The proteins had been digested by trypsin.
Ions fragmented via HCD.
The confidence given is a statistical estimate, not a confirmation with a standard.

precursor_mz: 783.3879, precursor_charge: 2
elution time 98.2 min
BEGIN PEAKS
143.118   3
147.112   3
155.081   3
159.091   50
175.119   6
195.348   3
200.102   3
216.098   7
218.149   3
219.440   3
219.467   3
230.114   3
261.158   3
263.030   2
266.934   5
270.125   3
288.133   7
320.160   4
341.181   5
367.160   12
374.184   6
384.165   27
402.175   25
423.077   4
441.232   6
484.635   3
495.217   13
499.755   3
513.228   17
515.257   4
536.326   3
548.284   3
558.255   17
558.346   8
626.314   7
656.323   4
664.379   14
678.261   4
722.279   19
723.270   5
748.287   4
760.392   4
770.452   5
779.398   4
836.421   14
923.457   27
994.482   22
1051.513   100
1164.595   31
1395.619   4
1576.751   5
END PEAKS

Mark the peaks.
{"y1+ +R": 175.119, "y4+ +TFL": 536.326, "y5+ +Q": 664.379, "y6+ +D": 779.398, "y7+ +G": 836.421, "y8+ +S": 923.457, "y9+ +A": 994.482, "y10+ +G": 1051.513, "y11+ +I": 1164.595, "b2+ +(carb)-AT": 216.098, "b3+ +W": 402.175, "b4+ +I": 515.257, "b3-H2O+": 384.165, "a3+": 374.184, "int QT": 230.114, "int FL": 261.158, "int TW-H2O": 270.125, "int TW": 288.133, "imm(W)": 159.091}

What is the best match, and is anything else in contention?
(carb)-ATWIGASGDQTFLR
Assignment confidence: 0.99